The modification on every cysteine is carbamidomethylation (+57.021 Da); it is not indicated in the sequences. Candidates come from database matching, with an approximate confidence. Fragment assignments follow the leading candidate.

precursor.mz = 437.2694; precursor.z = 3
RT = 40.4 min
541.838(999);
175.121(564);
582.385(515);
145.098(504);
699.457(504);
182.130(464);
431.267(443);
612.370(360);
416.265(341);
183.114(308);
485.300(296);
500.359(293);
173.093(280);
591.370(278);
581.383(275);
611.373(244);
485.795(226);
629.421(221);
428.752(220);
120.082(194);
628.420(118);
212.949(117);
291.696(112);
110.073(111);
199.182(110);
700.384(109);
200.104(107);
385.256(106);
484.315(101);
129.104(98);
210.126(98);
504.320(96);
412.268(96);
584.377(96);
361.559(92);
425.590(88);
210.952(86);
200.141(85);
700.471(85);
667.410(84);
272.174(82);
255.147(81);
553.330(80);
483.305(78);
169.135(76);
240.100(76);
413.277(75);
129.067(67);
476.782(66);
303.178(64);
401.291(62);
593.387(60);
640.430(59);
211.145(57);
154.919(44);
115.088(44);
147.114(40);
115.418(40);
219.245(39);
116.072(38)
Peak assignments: {"175.121": "y(1)", "303.178": "y(2)", "416.265": "y(3)", "553.330": "y(4)", "700.384": "y(5)", "428.752": "y(6)++", "485.300": "y(7)++", "541.838": "y(8)++", "361.559": "y(8)+++", "591.370": "y(9)++", "504.320": "b(8)++", "476.782": "y(7)-NH3++", "210.126": "b(2)-H2O", "593.387": "b(5)-NH3", "200.141": "a(2)", "431.267": "precursor-H2O+++", "110.073": "Imm-H", "120.082": "Imm-F"}
Top candidate: QVLIRFHIQR
Certainty: almost certain, 99%
Next best: none
PTMs: none
Calculated monoisotopic mass: 1308.7779 Da
Mass error: +6.5 ppm
Share of listed intensity explained: 39%
Order taken from the database: none

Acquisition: Organism of origin: Homo sapiens. Which fragmentation method? HCD.